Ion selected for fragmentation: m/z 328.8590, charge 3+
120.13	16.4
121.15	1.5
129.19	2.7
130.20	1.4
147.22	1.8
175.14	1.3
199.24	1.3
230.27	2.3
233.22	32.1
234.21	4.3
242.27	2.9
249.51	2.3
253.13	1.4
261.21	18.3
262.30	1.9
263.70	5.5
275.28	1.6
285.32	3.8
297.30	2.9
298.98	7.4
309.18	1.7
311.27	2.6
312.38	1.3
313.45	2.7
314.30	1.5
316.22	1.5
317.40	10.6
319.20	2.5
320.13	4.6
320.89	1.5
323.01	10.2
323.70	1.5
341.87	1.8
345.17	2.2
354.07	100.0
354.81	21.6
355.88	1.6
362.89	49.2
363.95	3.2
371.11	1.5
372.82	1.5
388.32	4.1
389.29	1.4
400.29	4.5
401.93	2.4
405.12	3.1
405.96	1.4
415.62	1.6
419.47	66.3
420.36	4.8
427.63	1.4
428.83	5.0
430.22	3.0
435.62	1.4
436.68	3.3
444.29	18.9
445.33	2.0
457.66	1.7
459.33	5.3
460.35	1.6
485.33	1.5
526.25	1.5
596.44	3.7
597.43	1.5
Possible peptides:
1. FLQHAIQK, probability 0.99
Formula: C46H73N13O11
Monoisotopic mass: 983.5553 Da
Mass error: -0.1 ppm
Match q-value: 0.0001
Fragment ions:
y3	388.32
y4	459.33
y4(2+)	230.27
y5	596.44
y6(2+)	362.89
y7(2+)	419.47
b2	261.21
b4(2+)	263.70
a2	233.22
p-H2O(3+)	323.01
immonium F	120.13
y4 M+1	460.35

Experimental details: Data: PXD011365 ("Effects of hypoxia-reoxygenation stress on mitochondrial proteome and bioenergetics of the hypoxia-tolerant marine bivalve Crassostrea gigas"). Source species: Magallana gigas. The sample: material: gill mitochondria; extract: phosphoprotein-enriched mitochondrial proteins. Protease used: trypsin. Fragment masses are of low resolution, good to about 0.5 m/z.